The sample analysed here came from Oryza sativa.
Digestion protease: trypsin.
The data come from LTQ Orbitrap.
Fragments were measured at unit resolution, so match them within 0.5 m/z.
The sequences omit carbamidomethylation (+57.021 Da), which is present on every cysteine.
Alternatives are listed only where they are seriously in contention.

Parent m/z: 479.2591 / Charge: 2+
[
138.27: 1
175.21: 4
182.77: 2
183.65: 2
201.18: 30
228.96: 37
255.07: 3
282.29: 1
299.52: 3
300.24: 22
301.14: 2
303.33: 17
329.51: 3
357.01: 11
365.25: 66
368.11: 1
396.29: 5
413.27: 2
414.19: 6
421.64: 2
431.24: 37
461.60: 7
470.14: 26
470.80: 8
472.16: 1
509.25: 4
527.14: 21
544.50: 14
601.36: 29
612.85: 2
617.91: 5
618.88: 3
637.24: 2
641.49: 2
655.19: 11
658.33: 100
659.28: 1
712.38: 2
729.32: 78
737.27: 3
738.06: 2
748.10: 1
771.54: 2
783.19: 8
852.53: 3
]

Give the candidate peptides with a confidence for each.
- DLAGGLQQR (secure)

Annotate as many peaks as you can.
175.21 -> y1, 201.18 -> a2, 228.96 -> b2, 300.24 -> b3, 303.33 -> y2, 357.01 -> b4, 365.25 -> y7++, 396.29 -> b5-H2O, 431.24 -> y3, 470.14 -> prec-H2O++, 509.25 -> b6-H2O, 527.14 -> b6, 544.50 -> y4, 601.36 -> y5, 637.24 -> b7-H2O, 655.19 -> b7, 658.33 -> y6, 659.28 -> y6 iso1, 712.38 -> y7-NH3, 729.32 -> y7, 783.19 -> b8

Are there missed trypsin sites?
Missed sites: 0.

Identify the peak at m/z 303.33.
The annotation at m/z 303.33 is y2, which stands for the last 2 residues (QR), charge 1+.